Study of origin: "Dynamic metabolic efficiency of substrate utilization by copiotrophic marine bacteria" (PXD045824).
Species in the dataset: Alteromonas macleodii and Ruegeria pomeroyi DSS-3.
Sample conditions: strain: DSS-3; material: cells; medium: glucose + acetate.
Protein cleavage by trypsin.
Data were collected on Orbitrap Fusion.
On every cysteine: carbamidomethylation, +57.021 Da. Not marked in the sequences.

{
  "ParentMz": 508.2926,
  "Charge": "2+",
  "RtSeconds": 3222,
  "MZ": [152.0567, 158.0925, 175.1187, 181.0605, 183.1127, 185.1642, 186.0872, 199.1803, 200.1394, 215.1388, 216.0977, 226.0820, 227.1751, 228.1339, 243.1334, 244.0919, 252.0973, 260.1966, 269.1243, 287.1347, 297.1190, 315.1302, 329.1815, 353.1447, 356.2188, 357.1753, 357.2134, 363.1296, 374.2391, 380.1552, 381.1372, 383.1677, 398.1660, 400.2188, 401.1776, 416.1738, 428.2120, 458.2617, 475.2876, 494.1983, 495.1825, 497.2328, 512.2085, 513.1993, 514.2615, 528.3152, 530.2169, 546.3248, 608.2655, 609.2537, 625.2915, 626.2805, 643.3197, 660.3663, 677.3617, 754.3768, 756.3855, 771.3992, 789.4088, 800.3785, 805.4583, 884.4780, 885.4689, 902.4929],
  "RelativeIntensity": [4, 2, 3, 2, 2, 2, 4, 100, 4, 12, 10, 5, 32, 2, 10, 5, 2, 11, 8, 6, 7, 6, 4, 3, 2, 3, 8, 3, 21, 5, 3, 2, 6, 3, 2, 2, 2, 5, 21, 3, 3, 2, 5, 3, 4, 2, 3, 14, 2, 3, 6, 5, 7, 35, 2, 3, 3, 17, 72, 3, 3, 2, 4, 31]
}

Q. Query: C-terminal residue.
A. Lysine (K)

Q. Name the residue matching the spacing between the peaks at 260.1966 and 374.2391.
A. The step is 114.0425; asparagine (N) has residue mass 114.0429 and matches it.

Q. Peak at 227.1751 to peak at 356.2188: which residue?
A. With a residue mass of 129.0426, glutamate (E) matches the gap of 129.0437.

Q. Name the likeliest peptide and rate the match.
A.
* ILENATNLK | almost certain

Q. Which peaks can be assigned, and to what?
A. 199.1803 -> a(2); 789.4088 -> y(7); 660.3663 -> y(6); 227.1751 -> b(2); 902.4929 -> y(8); 475.2876 -> y(4); 374.2391 -> y(3); 771.3992 -> y(7)-H2O; 546.3248 -> y(5); 215.1388 -> int. LE-CO; 260.1966 -> y(2); 243.1334 -> int. LE; 216.0977 -> int. TN; 357.2134 -> y(3)-NH3; 269.1243 -> int. NAT-H2O; 297.1190 -> int. ENA-H2O; 315.1302 -> int. ENA; 287.1347 -> int. NAT; 226.0820 -> int. EN-H2O; 244.0919 -> int. EN; 458.2617 -> y(4)-NH3; 200.1394 -> int. NL-CO; 186.0872 -> int. NA; 885.4689 -> y(8)-NH3; 329.1815 -> int. TNL; 357.1753 -> int. LEN; 756.3855 -> b(7); 400.2188 -> int. ATNL; 228.1339 -> int. NL; 428.2120 -> int. LENA; 401.1776 -> int. NATN; 158.0925 -> int. NA-CO; 356.2188 -> b(3); 528.3152 -> y(5)-H2O; 416.1738 -> int. ENAT; 884.4780 -> y(8)-H2O

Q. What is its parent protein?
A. D-3-phosphoglycerate dehydrogenase (serA, Q5LN57, Ruegeria pomeroyi), residues 61 to 69.

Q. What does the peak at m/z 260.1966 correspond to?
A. The ion y(2) gives the peak at m/z 260.1966; it corresponds to the last 2 residues (LK), charge 1+.